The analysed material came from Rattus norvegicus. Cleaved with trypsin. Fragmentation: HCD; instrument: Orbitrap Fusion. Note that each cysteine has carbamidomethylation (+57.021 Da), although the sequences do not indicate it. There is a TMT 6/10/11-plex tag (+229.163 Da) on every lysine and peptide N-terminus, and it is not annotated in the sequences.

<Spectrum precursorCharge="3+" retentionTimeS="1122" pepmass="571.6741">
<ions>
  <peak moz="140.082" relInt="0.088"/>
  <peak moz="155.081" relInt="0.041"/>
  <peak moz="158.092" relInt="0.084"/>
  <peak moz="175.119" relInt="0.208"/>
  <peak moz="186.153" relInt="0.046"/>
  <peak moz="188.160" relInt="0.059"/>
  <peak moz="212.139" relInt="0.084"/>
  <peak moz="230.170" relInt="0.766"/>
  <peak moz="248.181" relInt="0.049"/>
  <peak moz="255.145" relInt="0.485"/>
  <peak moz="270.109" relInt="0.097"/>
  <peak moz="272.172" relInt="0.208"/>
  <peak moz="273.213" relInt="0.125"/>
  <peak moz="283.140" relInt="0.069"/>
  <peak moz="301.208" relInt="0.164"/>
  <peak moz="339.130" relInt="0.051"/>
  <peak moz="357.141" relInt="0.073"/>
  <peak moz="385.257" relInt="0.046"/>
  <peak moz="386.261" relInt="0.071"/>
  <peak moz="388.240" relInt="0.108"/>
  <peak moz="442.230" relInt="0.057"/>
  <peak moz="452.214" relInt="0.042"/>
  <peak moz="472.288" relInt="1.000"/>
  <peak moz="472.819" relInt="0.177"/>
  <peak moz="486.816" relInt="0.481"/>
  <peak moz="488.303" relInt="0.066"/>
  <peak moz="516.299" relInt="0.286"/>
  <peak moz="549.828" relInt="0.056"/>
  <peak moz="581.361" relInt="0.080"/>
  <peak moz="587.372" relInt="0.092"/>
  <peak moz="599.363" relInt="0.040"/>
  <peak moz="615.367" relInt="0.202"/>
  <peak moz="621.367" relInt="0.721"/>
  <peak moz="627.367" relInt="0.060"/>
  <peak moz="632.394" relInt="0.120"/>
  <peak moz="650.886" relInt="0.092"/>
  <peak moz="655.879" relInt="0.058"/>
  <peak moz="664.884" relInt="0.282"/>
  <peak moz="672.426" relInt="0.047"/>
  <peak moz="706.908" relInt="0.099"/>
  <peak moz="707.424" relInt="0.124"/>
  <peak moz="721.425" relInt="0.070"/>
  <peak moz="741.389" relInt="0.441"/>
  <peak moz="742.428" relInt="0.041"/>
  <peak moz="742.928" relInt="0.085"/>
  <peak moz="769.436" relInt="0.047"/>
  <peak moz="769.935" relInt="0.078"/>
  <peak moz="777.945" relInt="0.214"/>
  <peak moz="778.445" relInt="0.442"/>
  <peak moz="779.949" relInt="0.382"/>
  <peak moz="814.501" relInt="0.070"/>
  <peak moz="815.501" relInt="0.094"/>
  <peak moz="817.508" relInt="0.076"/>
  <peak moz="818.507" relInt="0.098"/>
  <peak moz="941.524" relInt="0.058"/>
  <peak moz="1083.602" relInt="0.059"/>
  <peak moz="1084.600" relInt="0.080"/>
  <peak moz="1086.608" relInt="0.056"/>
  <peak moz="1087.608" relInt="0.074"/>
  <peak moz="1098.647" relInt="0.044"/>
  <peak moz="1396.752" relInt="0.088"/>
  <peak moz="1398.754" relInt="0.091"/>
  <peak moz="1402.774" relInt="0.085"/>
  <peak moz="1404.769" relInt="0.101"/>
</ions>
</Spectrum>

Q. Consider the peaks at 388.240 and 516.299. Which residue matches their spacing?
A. The difference is 128.059, which corresponds to glutamine (Q), residue mass 128.059.

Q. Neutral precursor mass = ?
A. 1712.000 Da, which is the difference m/z − 1.00728 multiplied by 3.

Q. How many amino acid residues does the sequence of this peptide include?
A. Residues: 12.

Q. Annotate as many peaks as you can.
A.
175.119 y1
272.172 y2
385.257 y3
472.288 y4
741.389 y7
1098.647 y8
549.828 y8^2
599.363 y9^2
706.908 y11^2
301.208 b1
388.240 b2
516.299 b3
615.367 b4
486.816 b5^2
621.367 b8^2
664.884 b9^2
721.425 b10^2
158.092 y1-NH3
255.145 y2-NH3
655.879 b9-H2O^2
273.213 a1
488.303 a3
587.372 a4
155.081 int PG
270.109 int PGD
357.141 int PGDS
627.367 int KPGD
672.426 int SQVK
230.170 intact tag

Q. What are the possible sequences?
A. ASQVKPGDSLPR (confident)

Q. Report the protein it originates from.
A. Alpha-2A adrenergic receptor (Adra2a, P22909), residues 338 to 349.